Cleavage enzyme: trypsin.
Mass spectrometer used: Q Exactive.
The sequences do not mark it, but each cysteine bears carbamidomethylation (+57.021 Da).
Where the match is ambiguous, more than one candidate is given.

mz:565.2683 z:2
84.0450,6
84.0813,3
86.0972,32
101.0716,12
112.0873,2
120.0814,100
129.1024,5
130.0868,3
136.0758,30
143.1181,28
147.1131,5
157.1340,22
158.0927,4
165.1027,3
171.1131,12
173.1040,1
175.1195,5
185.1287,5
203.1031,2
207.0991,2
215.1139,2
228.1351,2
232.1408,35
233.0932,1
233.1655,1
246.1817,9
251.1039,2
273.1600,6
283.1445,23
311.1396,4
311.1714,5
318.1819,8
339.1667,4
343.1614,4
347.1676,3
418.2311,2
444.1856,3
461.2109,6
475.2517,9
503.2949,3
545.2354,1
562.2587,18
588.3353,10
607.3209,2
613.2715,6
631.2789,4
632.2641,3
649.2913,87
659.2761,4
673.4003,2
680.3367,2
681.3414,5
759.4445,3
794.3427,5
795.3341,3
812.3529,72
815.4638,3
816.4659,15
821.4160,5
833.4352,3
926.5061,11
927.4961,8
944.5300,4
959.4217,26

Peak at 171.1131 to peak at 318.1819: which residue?
Observed 147.0688, residue mass 147.0684, matched to phenylalanine (F).

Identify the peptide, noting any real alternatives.
GLFYSTNDGR
Confidence: very strong

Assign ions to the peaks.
[(175.1195, "y1"), (232.1408, "y2"), (347.1676, "y3"), (461.2109, "y4"), (562.2587, "y5"), (649.2913, "y6"), (812.3529, "y7"), (959.4217, "y8"), (171.1131, "b2"), (318.1819, "b3"), (158.0927, "y1-NH3"), (215.1139, "y2-NH3"), (444.1856, "y4-NH3"), (545.2354, "y5-NH3"), (631.2789, "y6-H2O"), (632.2641, "y6-NH3"), (794.3427, "y7-H2O"), (795.3341, "y7-NH3"), (143.1181, "a2"), (233.0932, "int. YS-H2O"), (251.1039, "int. YS"), (283.1445, "int. FY-CO"), (311.1396, "int. FY"), (86.0972, "imm(L/I)"), (112.0873, "imm(R-NH3)"), (120.0814, "imm(F)"), (136.0758, "imm(Y)")]

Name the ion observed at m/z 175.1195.
At m/z 175.1195 the ion is y1, which denotes the last residue (R), charge 1+.

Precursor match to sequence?
The computed m/z is 565.2673; the error is therefore +1.8 ppm.

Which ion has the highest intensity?
m/z 120.0814 is assigned as imm(F), that is, the immonium ion of phenylalanine.

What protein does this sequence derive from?
Exo-alpha-sialidase (TPHV1_130023, A0A0B7GVJ6, Treponema phagedenis), residues 62 to 71.